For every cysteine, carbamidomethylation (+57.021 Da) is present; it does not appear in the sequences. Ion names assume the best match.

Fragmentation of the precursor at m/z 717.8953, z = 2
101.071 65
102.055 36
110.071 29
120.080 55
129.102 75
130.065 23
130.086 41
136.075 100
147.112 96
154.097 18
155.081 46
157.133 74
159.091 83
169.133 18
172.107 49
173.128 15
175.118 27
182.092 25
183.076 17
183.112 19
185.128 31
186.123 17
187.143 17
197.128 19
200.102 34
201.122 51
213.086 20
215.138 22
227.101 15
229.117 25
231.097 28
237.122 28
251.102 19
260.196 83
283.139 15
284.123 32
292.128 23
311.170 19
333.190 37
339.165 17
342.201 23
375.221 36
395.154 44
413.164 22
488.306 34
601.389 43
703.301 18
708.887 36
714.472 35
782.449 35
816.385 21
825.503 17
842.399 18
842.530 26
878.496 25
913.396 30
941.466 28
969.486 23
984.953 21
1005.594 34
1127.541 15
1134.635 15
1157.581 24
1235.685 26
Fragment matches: 136.075 [imm Y]; 147.112 [y1]; 260.196 [y2]; 129.102 [y1-18]; 101.071 [a1]; 201.122 [int. LD-28]; 172.107 [a2]; 601.389 [y5]; 130.086 [y1-17]; 102.055 [imm E]; 708.887 [parent-18^2]; 375.221 [y3]; 714.472 [y6]; 1005.594 [y8]; 488.306 [y4]; 200.102 [b2]; 284.123 [b3-17]; 231.097 [int. TE]; 1235.685 [y10]; 842.530 [y7]; 229.117 [int. LD]; 182.092 [b2-18]; 1157.581 [b10-18]; 292.128 [int. YQ]; 342.201 [int. LLD]; 413.164 [b4-17]; 816.385 [b7-18]; 213.086 [int. TE-18]; 703.301 [b6-18]; 825.503 [y7-17]; 183.076 [b2-17]; 1134.635 [y9]; 283.139 [b3-18]
Best hit: QATEYQILLDIK (99%)
Modifications: none
Elemental formula: C65H107N15O21
Theoretical neutral mass: 1433.7766 Da
Intensity explained: 58%
Cleavages seen: 10 of 11
Protein match: Keratin 97 (LOC115578798, A0A671TRP5)
Residues: 347-358
Species: Sparus aurata

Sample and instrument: The origin of the sample is Sparus aurata. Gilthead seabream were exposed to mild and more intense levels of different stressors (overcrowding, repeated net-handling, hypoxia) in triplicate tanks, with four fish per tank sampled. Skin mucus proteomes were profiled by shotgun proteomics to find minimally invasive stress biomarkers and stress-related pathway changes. Recorded for this sample: material: skin mucus; treatment: hypoxia. enzyme=trypsin. Instrument of acquisition: Q Exactive.